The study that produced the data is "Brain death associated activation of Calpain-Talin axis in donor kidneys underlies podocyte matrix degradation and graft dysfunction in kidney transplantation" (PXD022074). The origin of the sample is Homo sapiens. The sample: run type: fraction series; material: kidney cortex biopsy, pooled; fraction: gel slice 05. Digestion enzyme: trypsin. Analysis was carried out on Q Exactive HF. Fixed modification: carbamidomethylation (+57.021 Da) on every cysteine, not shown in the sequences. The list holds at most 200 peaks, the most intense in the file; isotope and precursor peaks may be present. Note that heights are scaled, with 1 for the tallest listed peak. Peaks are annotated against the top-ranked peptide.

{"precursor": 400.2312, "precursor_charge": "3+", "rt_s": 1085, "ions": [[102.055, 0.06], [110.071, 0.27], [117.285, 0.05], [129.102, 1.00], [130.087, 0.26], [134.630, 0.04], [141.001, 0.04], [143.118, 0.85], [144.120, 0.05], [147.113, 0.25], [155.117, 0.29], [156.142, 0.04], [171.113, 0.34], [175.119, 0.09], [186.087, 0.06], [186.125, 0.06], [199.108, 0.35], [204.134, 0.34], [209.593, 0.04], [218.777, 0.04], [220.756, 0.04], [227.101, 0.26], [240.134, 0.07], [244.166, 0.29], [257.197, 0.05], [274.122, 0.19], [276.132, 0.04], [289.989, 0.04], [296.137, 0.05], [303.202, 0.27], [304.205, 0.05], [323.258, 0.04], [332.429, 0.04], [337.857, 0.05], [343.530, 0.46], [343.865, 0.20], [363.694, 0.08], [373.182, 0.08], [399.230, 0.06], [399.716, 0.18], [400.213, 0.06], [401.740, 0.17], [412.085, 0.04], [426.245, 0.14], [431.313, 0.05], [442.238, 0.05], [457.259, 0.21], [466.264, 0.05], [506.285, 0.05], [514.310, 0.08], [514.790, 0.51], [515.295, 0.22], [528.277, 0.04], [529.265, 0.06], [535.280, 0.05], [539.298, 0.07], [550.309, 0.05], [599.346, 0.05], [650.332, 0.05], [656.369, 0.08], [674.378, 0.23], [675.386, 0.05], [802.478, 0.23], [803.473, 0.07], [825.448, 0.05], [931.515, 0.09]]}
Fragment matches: y1 147.113 | y2 204.134 | y3 303.202 | y6 674.378 | y7 802.478 | y8 931.515 | y8++ 466.264 | y9++ 514.790 | y9+++ 343.530 | y10++ 550.309 | b2 171.113 | y1-H2O 129.102 | y1-NH3 130.087 | y2-H2O 186.125 | y5-H2O 528.277 | y5-NH3 529.265 | y6-H2O 656.369 | y8-H2O++ 457.259 | a2 143.118 | internal-PE-CO 199.108 | internal-PE 227.101 | internal-KK 257.197 | imm. E 102.055 | a2 13C 144.120 | y3 13C 304.205 | y9+++ 13C 343.865 | y9++ 13C 515.295 | y6 13C 675.386
Likeliest peptide: VAPEKKQDVGK
Estimated probability: 0.99
Elemental formula: C52H91N15O17
Calculated monoisotopic mass: 1197.6717 Da
Precursor mass error: +0.0 ppm
Matched intensity: 68%
Cleavages seen: 8 of 10
Source protein: Bifunctional glutamate/proline--tRNA ligase (EPRS1, P07814)
Location: 176-186
Observed mass: 1197.672 Da
Residues the ladder does not order: K6-D8